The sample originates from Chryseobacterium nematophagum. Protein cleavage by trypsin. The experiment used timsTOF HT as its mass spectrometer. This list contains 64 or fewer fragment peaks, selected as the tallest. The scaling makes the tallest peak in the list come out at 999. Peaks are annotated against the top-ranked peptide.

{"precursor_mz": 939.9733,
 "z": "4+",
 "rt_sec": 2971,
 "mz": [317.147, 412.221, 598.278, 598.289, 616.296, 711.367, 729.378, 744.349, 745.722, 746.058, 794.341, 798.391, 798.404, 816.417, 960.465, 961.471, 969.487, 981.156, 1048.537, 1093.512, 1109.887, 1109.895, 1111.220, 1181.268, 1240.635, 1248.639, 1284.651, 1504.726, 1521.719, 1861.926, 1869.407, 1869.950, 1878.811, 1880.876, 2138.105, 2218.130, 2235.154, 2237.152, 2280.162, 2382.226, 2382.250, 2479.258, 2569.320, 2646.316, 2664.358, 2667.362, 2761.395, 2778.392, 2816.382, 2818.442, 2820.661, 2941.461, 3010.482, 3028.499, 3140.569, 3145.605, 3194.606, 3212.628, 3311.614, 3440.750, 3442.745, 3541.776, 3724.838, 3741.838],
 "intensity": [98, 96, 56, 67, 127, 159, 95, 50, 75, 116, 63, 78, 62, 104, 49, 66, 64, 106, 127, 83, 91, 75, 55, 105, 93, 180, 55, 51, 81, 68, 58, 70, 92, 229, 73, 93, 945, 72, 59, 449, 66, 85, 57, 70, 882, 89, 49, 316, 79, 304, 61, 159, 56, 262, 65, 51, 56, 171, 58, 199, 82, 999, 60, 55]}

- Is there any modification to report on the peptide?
  No, there is none to report.

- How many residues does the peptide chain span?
  It contains 34 residues.

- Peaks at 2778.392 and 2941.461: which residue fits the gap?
  The gap is 163.069, which matches tyrosine (Y), residue mass 163.063.

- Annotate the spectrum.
  969.487: y17++
2138.105: y19 +TV
2235.154: y20 +P
745.722: y20+++
2382.226: y21 +F
1248.639: y22++ +N
2664.358: y24 +PA
2778.392: y25 +N
2941.461: y26 +Y
981.156: y26+++
3028.499: y27 +S
3212.628: y29 +AL
1109.887: y30+++ +D
3440.750: y31 +I
3541.776: y32 +T
1181.268: y32+++
317.147: b3 +SQT
616.296: b6 +IDA
729.378: b7 +L
816.417: b8 +S
1093.512: b10 +YN
2818.442: b26
3194.606: b29 +YNV
2218.130: y20-NH3
2479.258: y22-NH3
2646.316: y24-H2O
2761.395: y25-NH3
3010.482: y27-H2O
412.221: b4-H2O
598.278: b6-H2O
711.367: b7-H2O
961.471: b9-H2O
1504.726: b14-H2O
746.058: y20+++ isotope

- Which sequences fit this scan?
  SQTIDALSYNPANFPTVNVEKIDGKDYNVLTSDK - high

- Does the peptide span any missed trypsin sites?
  Total missed: 2 (after K21 and K25).

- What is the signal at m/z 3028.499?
  m/z 3028.499 is labelled y27, which refers to the last 27 residues (SYNPANFPTVNVEKIDGKDYNVLTSDK), charge 1+.